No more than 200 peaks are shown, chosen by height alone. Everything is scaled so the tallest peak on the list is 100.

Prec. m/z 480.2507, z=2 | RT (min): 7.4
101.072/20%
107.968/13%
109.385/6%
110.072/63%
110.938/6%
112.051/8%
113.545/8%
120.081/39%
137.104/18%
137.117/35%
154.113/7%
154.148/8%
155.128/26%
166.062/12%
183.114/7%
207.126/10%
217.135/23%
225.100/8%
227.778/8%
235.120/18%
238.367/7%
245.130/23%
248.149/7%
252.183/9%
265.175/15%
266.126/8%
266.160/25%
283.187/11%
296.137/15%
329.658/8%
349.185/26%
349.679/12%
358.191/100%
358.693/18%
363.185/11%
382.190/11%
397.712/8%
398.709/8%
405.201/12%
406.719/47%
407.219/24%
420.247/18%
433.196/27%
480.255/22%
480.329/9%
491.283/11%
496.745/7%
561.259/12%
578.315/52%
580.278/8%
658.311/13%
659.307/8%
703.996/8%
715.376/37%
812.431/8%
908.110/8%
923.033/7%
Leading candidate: FPHSAHQK[Label:13C(6)15N(2)]
Reliability: confident, 99%
Other candidates: n/a
Calculated monoisotopic mass: 958.4864 Da | Error: +0.4 ppm | Share of listed intensity explained: 77% | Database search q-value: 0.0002 | From protein: Large ribosomal subunit protein eL14 (RPL14, P50914) | Protein positions: 64-71 | Neutral mass: 958.487 Da
Assignments:
| m/z | ion |
|---|---|
| 101.072 | Imm-Q |
| 110.072 | Imm-H |
| 120.081 | Imm-F |
| 137.117 | y1-H2O |
| 155.128 | y1 |
| 207.126 | int(PH-CO) |
| 217.135 | a2 |
| 225.100 | int(HS) |
| 235.120 | int(PH) |
| 245.130 | b2 |
| 265.175 | y2-H2O |
| 266.126 | int(HQ) |
| 266.160 | y2-NH3 |
| 283.187 | y2 |
| 296.137 | int(HSA) |
| 349.185 | y6-H2O²⁺ |
| 349.679 | y6-NH3²⁺ |
| 358.191 | y6²⁺ |
| 358.693 | y6²⁺+i |
| 382.190 | b3 |
| 397.712 | y7-H2O²⁺ |
| 406.719 | y7²⁺ |
| 407.219 | y7²⁺+i |
| 420.247 | y3 |
| 433.196 | int(HSAH) |
| 480.255 | precursor²⁺ |
| 491.283 | y4 |
| 578.315 | y5 |
| 658.311 | int(PHSAHQ) |
| 715.376 | y6 |
| 812.431 | y7 |

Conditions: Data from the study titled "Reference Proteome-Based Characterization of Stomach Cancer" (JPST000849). Source species: Homo sapiens. Conditions of this sample: strain: SNU-16; material: cells; health: stomach cancer; fraction: fraction 6. Digestion protease: trypsin. Setup: Q Exactive, HCD.